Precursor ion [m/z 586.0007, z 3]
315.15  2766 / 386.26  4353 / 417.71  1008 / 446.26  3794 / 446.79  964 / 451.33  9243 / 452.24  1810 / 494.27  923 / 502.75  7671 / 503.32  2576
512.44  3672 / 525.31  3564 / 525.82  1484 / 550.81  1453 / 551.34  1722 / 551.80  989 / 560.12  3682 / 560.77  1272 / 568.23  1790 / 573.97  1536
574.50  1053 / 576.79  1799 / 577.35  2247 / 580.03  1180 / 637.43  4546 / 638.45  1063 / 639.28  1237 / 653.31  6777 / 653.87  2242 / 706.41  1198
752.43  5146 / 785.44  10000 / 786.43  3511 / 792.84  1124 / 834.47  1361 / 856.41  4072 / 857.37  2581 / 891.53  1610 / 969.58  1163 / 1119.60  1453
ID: (+304.21)-SSNLGAGLDWK(+304.21), 99%
Molecular formula: C66[13C]14H128N16[15N]4O23; Error: -0.5 ppm; Share of listed intensity explained: 50%; Bond coverage: 7 of 10; Taxon: Streptomyces formicae; Neutral mass: 1754.980 Da
Labelled peaks:
451.33: y1
637.43: y2
752.43: y3
525.82: y7^2+
639.28: y9^2+
706.41: b4
834.47: b6
417.71: b6^2+
891.53: b7
446.26: b7^2+
502.75: b8^2+
1119.60: b9
560.12: b9^2+
653.31: b10^2+
551.34: b9-H2O^2+
580.03: precursor-H2O^3+
452.24: y1 13C
638.45: y2 13C

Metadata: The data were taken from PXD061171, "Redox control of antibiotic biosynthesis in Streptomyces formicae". The analysed material came from Streptomyces formicae. The sample: material: whole-cell biomass; medium: SFM agar; time: 5 days growth. The enzyme used for digestion was trypsin. Mass spectrometer Orbitrap Eclipse, fragmentation CID. Fragment masses are of low resolution, good to about 0.5 m/z.